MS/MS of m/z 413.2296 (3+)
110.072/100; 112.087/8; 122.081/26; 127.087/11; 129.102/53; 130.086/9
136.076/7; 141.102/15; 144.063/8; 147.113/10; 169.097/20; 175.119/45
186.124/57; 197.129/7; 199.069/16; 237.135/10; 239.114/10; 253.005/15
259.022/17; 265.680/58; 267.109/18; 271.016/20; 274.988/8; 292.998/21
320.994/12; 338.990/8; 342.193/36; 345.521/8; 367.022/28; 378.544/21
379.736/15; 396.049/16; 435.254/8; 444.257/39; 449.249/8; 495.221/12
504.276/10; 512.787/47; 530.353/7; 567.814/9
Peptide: NVHEIDKARR (firm, 99%)
Mods: none; Calculated mass: 1236.6687 Da; Precursor error: -1.4 ppm; Matched intensity: 56%; Cleavages seen: 5 of 9; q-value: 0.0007; Residues whose order the peaks leave open: N1-V2, I5-D6, K7-R9
Peaks accounted for: 110.072 is immonium H | 112.087 is immonium R-NH3 | 175.119 is y1 | 186.124 is a2 | 237.135 is internal VH | 239.114 is internal HE-CO | 265.680 is y4²⁺ | 267.109 is internal HE | 342.193 is y8³⁺ | 379.736 is y6²⁺ | 435.254 is y7-H2O²⁺ | 444.257 is y7²⁺ | 495.221 is internal HEID | 504.276 is y8-NH3²⁺ | 512.787 is y8²⁺ | 530.353 is y4

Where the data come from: The specimen is from Macrostomum lignano. Recorded for this sample: strain: DV1. Proteins were proteolysed with trypsin. Spectra were acquired by HCD fragmentation; the instrument was Q Exactive.